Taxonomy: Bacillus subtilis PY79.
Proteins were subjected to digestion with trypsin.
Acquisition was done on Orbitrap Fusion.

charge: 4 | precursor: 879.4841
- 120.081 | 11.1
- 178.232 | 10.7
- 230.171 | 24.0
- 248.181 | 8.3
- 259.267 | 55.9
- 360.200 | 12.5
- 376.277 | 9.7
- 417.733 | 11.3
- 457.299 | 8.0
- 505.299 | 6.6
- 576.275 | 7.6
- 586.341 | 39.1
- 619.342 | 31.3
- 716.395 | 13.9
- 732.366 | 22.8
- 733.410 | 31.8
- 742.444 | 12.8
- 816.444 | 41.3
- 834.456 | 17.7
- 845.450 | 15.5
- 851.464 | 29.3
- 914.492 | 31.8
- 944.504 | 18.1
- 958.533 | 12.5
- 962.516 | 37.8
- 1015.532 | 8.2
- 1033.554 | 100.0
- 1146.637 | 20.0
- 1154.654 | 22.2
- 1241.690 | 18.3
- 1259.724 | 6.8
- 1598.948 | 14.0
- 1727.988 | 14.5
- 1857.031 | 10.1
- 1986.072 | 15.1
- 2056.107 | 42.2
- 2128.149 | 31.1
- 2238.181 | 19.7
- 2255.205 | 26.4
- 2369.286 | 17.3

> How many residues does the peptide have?
Its length is 29 residues.

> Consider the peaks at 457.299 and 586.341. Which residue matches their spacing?
The spacing comes out at 129.042. That corresponds to glutamate (E), residue mass 129.043.

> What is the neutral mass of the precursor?
The m/z less the proton mass (1.00728), all multiplied by 4, is 3513.907 Da.

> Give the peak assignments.
- y4, 360.200
- y6 +SE, 576.275
- y8 +GV, 732.366
- y9 +L, 845.450
- y10 +I, 958.533
- y12 +PV, 1154.654
- y13 +S, 1241.690
- y14 +K[+229.1629], 1598.948
- y15 +E, 1727.988
- y16 +E, 1857.031
- y17 +E, 1986.072
- y19 +AA, 2128.149
- y21 +LQ, 2369.286
- b2 +[+229.1629]-NL, 457.299
- b3 +E, 586.341
- b4 +F, 733.410
- b5 +T, 834.456
- b6 +Q, 962.516
- b7 +A, 1033.554
- b8 +I, 1146.637
- b9 +L, 1259.724
- y20-H2O, 2238.181
- b5-H2O, 816.444
- b6-H2O, 944.504
- Imm-F, 120.081
- cleaved tag, 230.171

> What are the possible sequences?
1. [+229.1629]-NLEFTQAILQAAEEEK[+229.1629]SPVILGVSEGAGR (almost certain, 99%)

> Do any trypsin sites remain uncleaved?
1 missed, following K16.